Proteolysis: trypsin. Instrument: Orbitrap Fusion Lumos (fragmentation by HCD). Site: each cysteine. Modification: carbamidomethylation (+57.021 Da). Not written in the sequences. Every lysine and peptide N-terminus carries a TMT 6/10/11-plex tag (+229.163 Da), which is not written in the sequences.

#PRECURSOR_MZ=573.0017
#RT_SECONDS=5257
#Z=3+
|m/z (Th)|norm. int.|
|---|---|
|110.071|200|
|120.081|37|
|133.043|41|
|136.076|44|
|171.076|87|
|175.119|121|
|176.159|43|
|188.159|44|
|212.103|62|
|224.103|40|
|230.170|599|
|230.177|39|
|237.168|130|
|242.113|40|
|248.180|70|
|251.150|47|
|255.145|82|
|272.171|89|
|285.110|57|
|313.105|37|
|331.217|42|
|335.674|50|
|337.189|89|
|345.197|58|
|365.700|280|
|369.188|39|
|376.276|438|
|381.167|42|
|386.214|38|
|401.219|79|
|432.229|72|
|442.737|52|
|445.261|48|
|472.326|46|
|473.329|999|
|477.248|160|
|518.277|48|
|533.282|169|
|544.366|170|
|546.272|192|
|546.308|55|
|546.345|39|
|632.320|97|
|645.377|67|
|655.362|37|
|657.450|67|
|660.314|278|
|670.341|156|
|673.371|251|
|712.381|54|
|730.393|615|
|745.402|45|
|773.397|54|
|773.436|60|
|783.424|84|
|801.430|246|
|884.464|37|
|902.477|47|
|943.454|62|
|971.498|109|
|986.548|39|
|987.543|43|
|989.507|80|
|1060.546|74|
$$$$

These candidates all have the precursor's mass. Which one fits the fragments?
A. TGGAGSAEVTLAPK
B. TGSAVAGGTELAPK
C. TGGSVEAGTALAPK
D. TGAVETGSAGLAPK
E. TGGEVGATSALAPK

E: TGGEVGATSALAPK.

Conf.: 99%
Fragment matches: {"intact tag": 230.170, "y2++": 237.168, "b1": 331.217, "y1": 376.276, "b3": 445.261, "y2": 473.329, "y3": 544.366, "a5": 645.377, "b5-H2O": 655.362, "y4": 657.450, "b5": 673.371, "b6-H2O": 712.381, "b6": 730.393, "a7": 773.436, "b7-H2O": 783.424, "b7": 801.430, "b8-H2O": 884.464, "b8": 902.477, "b9-H2O": 971.498, "b9": 989.507, "b10": 1060.546}